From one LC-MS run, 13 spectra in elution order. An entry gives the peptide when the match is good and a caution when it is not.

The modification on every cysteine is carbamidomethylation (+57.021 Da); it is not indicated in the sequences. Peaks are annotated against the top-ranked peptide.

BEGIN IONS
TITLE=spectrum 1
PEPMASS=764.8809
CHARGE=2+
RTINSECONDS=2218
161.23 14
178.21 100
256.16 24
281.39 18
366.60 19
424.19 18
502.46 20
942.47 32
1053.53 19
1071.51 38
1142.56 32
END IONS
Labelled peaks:
942.47 y7
1071.51 y8
1142.56 y9
256.16 b3
Proposed sequence: ALAMAESTEK(gg)HAR, strong
Molecular formula: C62H105N21O22S
Calculated mass: 1527.7464 Da
Mass error: +0.6 ppm
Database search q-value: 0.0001
Stretches of unproven order: A1-A3, S7-R13

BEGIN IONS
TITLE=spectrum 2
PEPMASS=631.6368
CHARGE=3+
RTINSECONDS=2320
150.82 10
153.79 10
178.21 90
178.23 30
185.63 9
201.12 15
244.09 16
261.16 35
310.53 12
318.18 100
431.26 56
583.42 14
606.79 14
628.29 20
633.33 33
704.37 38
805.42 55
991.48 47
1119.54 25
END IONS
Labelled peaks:
633.33 y4
704.37 y5
805.42 y6
991.48 y8
1119.54 y9
244.09 b2
628.29 b6-18
Proposed sequence: QDTTSIQQGETASK(gg)ER, strong
Molecular formula: C74H125N25O33
Calculated mass: 1891.8872 Da
Mass error: +0.7 ppm
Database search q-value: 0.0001
Stretches of unproven order: Q1-D2, T3-Q7, G9-E10, S13-R16

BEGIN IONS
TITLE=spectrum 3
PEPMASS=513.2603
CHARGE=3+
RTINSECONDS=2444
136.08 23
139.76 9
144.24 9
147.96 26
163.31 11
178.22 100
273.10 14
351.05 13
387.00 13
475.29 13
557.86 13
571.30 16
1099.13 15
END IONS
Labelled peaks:
475.29 y4
571.30 b4
136.08 imm(Y)
Proposed sequence: K(gg)AAWAEYEAEKK, weak

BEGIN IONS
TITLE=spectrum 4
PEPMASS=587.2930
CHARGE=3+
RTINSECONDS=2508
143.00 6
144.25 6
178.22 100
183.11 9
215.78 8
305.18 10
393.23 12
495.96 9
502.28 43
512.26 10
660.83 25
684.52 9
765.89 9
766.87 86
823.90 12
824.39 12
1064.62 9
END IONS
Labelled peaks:
305.18 y3
660.83 y10(2+)
766.87 y12(2+)
823.90 y13(2+)
Proposed sequence: INPDEREEMK(gg)VSAK, moderate; else INPDEREEMKVSAK(gg), very weak

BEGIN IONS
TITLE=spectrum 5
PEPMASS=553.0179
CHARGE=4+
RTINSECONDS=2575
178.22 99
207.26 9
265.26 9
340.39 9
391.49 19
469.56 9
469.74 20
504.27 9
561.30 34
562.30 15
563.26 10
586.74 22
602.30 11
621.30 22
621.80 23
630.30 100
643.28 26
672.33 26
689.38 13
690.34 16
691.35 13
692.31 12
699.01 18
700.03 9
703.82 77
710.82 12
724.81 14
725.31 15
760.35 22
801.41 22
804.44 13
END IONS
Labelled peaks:
561.30 y4
690.34 y5
801.41 b7
469.74 b8(2+)
630.30 b11(2+)
703.82 b12(2+)
672.33 y5-18
621.30 b11-18(2+)
621.80 b11-17(2+)
Proposed sequence: RGQTCVVHYTGM(ox)LEDGK(gg)K, moderate; else RGQTCVVHYTGM(ox)LEDGKK(gg), very weak

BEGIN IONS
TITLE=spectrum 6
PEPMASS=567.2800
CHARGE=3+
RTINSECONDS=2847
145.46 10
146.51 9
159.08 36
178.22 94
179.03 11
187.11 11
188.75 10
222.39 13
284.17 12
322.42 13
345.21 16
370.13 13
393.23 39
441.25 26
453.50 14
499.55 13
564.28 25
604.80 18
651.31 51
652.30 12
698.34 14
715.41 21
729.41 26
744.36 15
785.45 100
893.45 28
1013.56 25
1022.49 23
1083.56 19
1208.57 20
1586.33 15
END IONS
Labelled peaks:
564.28 y5
651.31 y6
893.45 y7
1022.49 y8
1208.57 y10
604.80 y10(2+)
159.08 b2
Proposed sequence: TGFSVSVEK(gg)STSSNR, strong
Molecular formula: C69H114N22O28
Calculated mass: 1698.8173 Da
Mass error: +0.5 ppm
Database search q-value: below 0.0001
Stretches of unproven order: T1-G2, F3-V5, S6-V7, T11-R15

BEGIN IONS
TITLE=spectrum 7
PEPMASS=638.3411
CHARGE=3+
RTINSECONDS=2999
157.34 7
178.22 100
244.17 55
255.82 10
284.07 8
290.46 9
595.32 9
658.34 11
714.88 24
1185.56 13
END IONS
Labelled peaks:
244.17 y2
658.34 y12(2+)
714.88 y13(2+)
Proposed sequence: (ac)-SLK(gg)LQASNVTNKNDPK, weak

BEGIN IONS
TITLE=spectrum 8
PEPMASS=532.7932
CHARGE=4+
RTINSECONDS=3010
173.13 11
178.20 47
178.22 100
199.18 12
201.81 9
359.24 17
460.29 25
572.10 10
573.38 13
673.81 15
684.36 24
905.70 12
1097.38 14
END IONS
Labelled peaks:
359.24 y3
460.29 y4
573.38 y5
Proposed sequence: KDHIDYQK(gg)DKVALTLAR, very weak; else K(gg)DHIDYQKDKVALTLAR, very weak; else KDHIDYQKDK(gg)VALTLAR, very weak

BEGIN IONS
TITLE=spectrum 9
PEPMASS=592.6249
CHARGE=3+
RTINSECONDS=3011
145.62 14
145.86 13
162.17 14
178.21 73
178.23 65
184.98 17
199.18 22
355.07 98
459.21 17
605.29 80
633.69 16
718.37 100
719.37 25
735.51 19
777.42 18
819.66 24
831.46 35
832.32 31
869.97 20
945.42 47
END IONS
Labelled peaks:
605.29 y5
718.37 y6
831.46 y7
832.32 b6
945.42 b7
459.21 a3
Proposed sequence: DK(gg)ECGQLLISENQK, strong
Molecular formula: C72H122N22O28S
Calculated mass: 1774.8520 Da
Mass error: +0.5 ppm
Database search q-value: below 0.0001
Stretches of unproven order: D1-Q6, S10-K14

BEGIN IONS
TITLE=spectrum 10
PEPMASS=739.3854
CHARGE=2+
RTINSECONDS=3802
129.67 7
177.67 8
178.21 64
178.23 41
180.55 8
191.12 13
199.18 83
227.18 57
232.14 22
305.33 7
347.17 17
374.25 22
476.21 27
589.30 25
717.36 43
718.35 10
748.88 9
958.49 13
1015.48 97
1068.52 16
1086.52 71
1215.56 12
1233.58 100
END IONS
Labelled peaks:
232.14 y2
347.17 y3
589.30 y4
718.35 y5
Proposed sequence: GRQRYVEK(gg)DGR, strong
Molecular formula: C60H100N24O20
Calculated mass: 1476.7546 Da
Mass error: +1.1 ppm
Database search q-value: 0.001
Stretches of unproven order: G1-V6, G10-R11

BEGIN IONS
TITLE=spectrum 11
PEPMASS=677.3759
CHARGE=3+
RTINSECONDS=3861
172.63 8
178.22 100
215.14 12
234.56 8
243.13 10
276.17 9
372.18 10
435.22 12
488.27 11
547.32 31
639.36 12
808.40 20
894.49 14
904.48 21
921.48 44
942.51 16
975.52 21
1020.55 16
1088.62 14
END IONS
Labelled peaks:
276.17 y2
547.32 y5
904.48 y7
975.52 y8
488.27 y8(2+)
1088.62 y9
894.49 y15(2+)
243.13 b2
372.18 b3
942.51 b8
215.14 a2
Proposed sequence: LEELKESILADK(gg)SLATR, strong
Molecular formula: C87H152N24O31
Calculated mass: 2029.1055 Da
Mass error: +0.2 ppm
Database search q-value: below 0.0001
Stretches of unproven order: L1-E2, L4-I8, D11-K12, S13-A15, T16-R17

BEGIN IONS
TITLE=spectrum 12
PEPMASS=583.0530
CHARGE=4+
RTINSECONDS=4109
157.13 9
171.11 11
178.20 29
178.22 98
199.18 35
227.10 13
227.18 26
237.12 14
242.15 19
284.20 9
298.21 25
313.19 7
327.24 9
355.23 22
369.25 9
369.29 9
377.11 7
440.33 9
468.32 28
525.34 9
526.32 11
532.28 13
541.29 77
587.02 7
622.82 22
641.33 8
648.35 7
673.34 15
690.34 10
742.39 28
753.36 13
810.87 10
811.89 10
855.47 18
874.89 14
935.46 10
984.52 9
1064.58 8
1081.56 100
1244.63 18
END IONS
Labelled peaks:
526.32 y3
641.33 y4
742.39 y5
855.47 y6
1081.56 y8
541.29 y8(2+)
1244.63 y9
622.82 y9(2+)
673.34 y10(2+)
753.36 y11(2+)
810.87 y12(2+)
874.89 y14(2+)
227.18 b2
298.21 b3
468.32 b5
984.52 b10
532.28 y8-18(2+)
199.18 a2
440.33 a5
171.11 int(AV)
227.10 int(PE)
242.15 int(AVA)
284.20 int(LAV)
355.23 int(LAVA)
377.11 int(DCT)
Proposed sequence: LLAVAIGADCTYPELTDK(gg)HK, strong
Molecular formula: C102H165N27O33S
Calculated mass: 2328.1784 Da
Mass error: +1.9 ppm
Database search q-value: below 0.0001
Stretches of unproven order: V4-A5, G7-A8, P13-E14, K18-K20

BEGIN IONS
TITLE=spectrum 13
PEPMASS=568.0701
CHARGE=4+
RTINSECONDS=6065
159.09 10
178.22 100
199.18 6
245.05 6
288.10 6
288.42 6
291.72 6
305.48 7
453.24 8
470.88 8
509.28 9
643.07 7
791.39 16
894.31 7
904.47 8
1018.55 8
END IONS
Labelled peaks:
791.39 y6
904.47 y7
509.28 y8(2+)
159.09 imm(W)
Proposed sequence: LADLK(gg)QLWGLLIEETEKR, weak

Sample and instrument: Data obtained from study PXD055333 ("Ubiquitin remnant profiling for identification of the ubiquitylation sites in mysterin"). The sample was obtained from Homo sapiens. The study maps ubiquitylation sites in the ubiquitin ligase mysterin by ubiquitin remnant (K-ε-GG) profiling. HEK293T cells transiently expressed FLAG-tagged wild-type mysterin or its RING finger, RZ finger, ATPase, or combined mutants, or an empty mock control, each in duplicate. Experimental condition: strain: HEK293T; material: cells; genotype: mysterin RING finger and RZ finger mutant (H4014N/H4509A) overexpression; extract: K-ε-GG ubiquitin remnant peptide enrichment. The proteins were cleaved with trypsin. Tandem mass spectra were obtained on Orbitrap Fusion Lumos by means of HCD fragmentation.